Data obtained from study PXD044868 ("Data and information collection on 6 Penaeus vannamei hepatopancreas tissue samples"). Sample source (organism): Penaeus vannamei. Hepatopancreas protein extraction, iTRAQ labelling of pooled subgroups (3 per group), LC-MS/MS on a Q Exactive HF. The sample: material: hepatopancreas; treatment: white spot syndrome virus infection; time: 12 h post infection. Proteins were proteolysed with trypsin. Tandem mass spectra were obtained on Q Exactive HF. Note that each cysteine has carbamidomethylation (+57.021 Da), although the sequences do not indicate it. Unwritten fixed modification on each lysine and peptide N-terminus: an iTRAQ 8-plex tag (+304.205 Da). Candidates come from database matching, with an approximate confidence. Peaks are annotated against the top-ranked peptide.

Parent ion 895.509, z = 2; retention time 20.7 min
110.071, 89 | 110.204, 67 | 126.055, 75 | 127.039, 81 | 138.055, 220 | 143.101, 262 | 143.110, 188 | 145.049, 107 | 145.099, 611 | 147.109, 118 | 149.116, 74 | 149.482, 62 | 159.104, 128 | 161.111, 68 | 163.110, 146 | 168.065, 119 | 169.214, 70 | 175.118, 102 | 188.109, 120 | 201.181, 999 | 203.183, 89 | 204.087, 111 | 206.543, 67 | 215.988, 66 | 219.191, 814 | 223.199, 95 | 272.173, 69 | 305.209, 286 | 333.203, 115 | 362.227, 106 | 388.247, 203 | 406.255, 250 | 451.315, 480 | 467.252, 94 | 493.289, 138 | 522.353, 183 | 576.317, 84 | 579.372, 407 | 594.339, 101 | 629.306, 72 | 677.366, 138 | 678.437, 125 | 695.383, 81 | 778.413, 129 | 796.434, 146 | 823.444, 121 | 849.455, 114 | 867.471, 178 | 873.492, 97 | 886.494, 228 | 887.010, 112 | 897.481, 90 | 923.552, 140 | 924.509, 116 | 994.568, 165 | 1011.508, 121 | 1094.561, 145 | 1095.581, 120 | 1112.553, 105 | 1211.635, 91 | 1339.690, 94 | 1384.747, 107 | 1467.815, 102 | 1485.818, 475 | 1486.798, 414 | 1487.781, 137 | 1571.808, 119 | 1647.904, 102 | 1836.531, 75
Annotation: 451.315: y1 +K | 522.353: y2 +A | 579.372: y3 +G | 678.437: y4 +V | 923.552: y7 +GST | 994.568: y8 +A | 1384.747: y12 | 406.255: b1 +T | 493.289: b2 +S | 594.339: b3 +T | 695.383: b4 +T | 796.434: b5 +T | 867.471: b6 +A | 924.509: b7 +G | 1011.508: b8 +S | 1112.553: b9 +T | 1211.635: b10 +V | 1339.690: b12 +GA | 576.317: b3-H2O | 677.366: b4-H2O | 778.413: b5-H2O | 849.455: b6-H2O | 1094.561: b9-H2O | 886.494: precursor-H2O^2+ | 887.010: precursor-NH3^2+ | 305.209: whole tag
Leading candidate: TSTTTAGSTVGAK - 0.99
Monoisotopic mass: 1789.0043 Da
Matched intensity: 36%
From protein: C2H2-type domain-containing protein (C7M84_023411, A0A3R7QM28)
Residues: 165-177
Protein's organism: Penaeus vannamei